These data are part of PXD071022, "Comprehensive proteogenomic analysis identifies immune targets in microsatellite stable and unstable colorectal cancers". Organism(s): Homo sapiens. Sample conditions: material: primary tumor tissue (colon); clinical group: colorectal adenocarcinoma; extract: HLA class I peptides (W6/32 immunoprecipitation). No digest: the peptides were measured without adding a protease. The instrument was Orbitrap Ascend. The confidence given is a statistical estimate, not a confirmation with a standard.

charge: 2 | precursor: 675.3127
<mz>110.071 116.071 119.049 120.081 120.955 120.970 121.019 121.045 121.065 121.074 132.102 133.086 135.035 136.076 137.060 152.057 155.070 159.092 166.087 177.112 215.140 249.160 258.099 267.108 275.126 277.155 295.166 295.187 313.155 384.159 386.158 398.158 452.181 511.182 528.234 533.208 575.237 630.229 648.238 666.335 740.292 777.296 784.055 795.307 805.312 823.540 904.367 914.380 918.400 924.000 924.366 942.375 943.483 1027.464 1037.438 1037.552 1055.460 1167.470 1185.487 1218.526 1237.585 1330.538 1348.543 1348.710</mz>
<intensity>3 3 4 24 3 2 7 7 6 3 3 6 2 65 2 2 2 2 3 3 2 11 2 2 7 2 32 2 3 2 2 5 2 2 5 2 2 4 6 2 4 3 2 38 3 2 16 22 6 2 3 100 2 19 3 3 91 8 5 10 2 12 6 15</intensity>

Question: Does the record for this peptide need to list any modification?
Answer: Negative.

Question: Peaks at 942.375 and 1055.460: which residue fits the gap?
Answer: A gap of 113.085 fits leucine or isoleucine (L/I), residue mass 113.084.

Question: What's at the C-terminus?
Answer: Leucine or isoleucine (L/I).

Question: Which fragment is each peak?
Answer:
mz,ion
132.10,y1
295.17,y2
275.13,b2
533.21,b4
648.24,b5
795.31,b6
398.16,b6 2+
942.38,b7
1055.46,b8
528.23,b8 2+
1218.53,b9
277.16,y2-H2O
386.16,b3-H2O
630.23,b5-H2O
777.30,b6-H2O
924.37,b7-H2O
914.38,a7
1027.46,a8
267.11,internal-HE
511.18,internal-HEED
110.07,imm(H)
120.08,imm(F)
136.08,imm(Y)

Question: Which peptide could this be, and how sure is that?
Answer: HHEEDFFLYI
Chance of being right: 99%

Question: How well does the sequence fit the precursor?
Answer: The error is +1.5 ppm relative to the theoretical m/z of 675.3117.

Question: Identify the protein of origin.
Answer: Gamma-aminobutyric acid receptor-associated protein (GABARAP, O95166), residues 98 to 107.

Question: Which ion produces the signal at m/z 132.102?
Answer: m/z 132.102, ion y1, the last residue (I), charge 1+.